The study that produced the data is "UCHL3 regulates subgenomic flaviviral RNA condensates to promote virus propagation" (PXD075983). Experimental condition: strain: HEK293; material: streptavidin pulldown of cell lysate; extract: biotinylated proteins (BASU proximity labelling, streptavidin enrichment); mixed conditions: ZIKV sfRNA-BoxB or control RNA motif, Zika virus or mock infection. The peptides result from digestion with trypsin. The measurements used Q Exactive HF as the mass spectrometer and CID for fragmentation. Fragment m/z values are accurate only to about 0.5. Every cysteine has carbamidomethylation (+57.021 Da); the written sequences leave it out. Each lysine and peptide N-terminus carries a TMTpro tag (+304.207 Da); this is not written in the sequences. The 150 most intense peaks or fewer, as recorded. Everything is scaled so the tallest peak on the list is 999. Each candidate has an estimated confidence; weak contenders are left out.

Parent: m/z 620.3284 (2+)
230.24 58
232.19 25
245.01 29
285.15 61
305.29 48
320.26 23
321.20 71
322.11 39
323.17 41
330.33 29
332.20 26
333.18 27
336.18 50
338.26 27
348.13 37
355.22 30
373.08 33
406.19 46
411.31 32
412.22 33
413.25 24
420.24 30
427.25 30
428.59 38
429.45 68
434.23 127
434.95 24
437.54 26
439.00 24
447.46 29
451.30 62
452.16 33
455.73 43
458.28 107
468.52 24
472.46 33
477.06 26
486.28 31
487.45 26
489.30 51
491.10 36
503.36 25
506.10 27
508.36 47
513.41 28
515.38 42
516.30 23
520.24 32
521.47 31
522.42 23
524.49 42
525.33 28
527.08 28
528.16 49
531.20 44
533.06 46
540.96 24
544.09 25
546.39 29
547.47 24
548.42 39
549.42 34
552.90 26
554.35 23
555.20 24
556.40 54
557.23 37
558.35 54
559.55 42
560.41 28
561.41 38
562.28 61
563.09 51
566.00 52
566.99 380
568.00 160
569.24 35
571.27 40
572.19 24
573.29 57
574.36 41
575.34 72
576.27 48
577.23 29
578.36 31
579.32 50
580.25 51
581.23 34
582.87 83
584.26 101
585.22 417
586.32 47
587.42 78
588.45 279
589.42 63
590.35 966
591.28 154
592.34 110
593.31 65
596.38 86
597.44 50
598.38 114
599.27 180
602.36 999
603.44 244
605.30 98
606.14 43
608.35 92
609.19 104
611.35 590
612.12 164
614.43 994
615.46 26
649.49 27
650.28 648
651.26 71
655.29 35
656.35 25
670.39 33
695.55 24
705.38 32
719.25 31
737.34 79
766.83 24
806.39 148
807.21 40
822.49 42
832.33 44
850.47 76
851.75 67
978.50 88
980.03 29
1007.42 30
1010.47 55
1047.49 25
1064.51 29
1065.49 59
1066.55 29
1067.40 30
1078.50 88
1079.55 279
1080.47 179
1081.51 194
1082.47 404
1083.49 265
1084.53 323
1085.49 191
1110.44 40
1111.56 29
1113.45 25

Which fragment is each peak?
* 503.36 = y4
* 590.35 = y5
* 705.38 = y6
* 806.39 = y7
* 434.23 = b1
* 650.28 = b3
* 737.34 = b4
* 850.47 = b5
* 978.50 = b6
* 1065.49 = b7
* 1047.49 = b7-H2O
* 611.35 = precursor-H2O^2
* 591.28 = y5 iso1
* 651.26 = b3 iso1
* 807.21 = y7 iso1
* 1066.55 = b7 iso1

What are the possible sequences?
ETDSIQSR
Conf.: 0.99

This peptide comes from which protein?
Rho-associated protein kinase 2 (ROCK2, O75116), residues 430 to 437.

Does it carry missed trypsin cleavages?
No missed cleavages.

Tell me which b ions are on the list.
b1, b3, b4, b5, b6 and b7.

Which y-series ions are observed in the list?
y4, y5, y6 and y7.